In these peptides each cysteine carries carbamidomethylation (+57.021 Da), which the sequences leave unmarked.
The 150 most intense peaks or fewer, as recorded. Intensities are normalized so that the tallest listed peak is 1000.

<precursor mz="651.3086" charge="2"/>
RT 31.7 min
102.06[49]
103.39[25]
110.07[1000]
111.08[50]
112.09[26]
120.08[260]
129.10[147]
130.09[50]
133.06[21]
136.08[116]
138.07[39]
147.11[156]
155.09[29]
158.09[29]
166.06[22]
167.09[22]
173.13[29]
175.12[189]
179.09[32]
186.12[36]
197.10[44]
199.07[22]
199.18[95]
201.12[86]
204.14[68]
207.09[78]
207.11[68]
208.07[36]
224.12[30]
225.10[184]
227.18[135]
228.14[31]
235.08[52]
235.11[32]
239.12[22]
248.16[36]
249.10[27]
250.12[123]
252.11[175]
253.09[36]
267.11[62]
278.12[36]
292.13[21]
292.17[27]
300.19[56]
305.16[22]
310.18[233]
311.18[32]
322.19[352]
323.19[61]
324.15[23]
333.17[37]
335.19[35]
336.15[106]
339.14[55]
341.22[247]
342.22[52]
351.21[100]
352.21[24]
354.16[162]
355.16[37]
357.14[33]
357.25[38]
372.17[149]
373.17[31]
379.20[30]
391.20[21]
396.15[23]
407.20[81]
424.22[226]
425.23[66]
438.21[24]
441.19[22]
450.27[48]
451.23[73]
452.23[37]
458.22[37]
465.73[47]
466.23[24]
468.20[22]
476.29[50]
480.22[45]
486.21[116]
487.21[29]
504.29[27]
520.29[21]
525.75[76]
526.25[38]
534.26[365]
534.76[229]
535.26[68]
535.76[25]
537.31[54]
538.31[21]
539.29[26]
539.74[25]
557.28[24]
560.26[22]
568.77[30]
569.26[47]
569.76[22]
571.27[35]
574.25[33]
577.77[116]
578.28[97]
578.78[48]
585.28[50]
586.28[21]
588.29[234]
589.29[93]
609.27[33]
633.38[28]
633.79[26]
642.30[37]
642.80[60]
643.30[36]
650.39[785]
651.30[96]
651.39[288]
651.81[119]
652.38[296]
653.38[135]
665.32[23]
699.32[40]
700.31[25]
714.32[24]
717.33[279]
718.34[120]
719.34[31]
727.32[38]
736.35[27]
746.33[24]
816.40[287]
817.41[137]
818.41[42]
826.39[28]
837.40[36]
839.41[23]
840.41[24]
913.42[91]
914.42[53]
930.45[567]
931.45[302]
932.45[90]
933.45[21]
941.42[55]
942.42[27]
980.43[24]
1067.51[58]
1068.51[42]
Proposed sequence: FSHNVEHEFR
Confidence in the match: very strong
Could also be: none in contention
Monoisotopic mass: 1300.5949 Da
Share of listed intensity explained: 58%
Bonds covered: 9 of 9
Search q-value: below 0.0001
From protein: Large ribosomal subunit protein mL38 (CAALFM_C203560CA, Q5AHD3)
Position in protein: 193-202
Protein's organism: Candida albicans
Precursor neutral mass: 1300.603 Da
Order not shown by the fragments: none
Fragment matches: 110.07 immonium H, 930.45 y7, 534.26 y8^2+, 322.19 y2, 931.45 y7 M+1, 816.40 y6, 717.33 y5, 120.08 immonium F, 588.29 y4, 534.76 y8^2+ M+1, 175.12 y1, 225.10 internal-SH, 252.11 internal-HN, 354.16 b3-H2O, 372.17 b3, 817.41 y6 M+1, 718.34 y5 M+1, 486.21 b4, 577.77 y9^2+, 578.28 y9^2+ M+1, 589.29 y4 M+1, 913.42 y7-NH3, 932.45 y7 M+2, 207.09 internal-SH-H2O, 525.75 y8-NH3^2+, 451.23 y3, 535.26 y8^2+ M+2, 207.11 a2, 267.11 internal-EH, 323.19 y2 M+1, 642.80 prec-NH3^2+, 1067.51 y8, 339.14 internal-SHN, 914.42 y7-NH3 M+1, 585.28 b5, 111.08 immonium H M+1, 102.06 immonium E, 578.78 y9^2+ M+2, 465.73 y7^2+, 569.26 y9-NH3^2+, 480.22 internal-HNVE, 197.10 internal-SH-CO, 818.41 y6 M+2, 1068.51 y8 M+1, 699.32 y5-H2O, 526.25 y8-NH3^2+ M+1, 355.16 b3-H2O M+1, 452.23 y3 M+1, 642.30 prec-H2O^2+, 458.22 a4, 643.30 prec-NH3^2+ M+1, 571.27 y4-NH3, 235.11 b2, 373.17 b3 M+1, 719.34 y5 M+2, 224.12 internal-HN-CO, 568.77 y9-H2O^2+, 158.09 y1-NH3, 249.10 internal-EH-H2O, 112.09 immonium R-NH3, 700.31 y5-NH3, 535.76 y8^2+ M+3, 714.32 b6, 557.28 a5, 980.43 b8, 438.21 internal-SHNV, 396.15 internal-EHE, 468.20 b4-H2O, 569.76 y9-NH3^2+ M+1, 239.12 internal-EH-CO, 305.16 y2-NH3, 586.28 b5 M+1, 933.45 y7 M+3

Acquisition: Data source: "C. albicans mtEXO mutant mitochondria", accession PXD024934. The sample analysed here came from Candida albicans. Recorded for this sample: material: isolated mitochondria; extract: FASP trypsin digest. Peptides were produced with trypsin as the protease. The spectra come from LTQ Orbitrap Elite, and fragmentation was by HCD.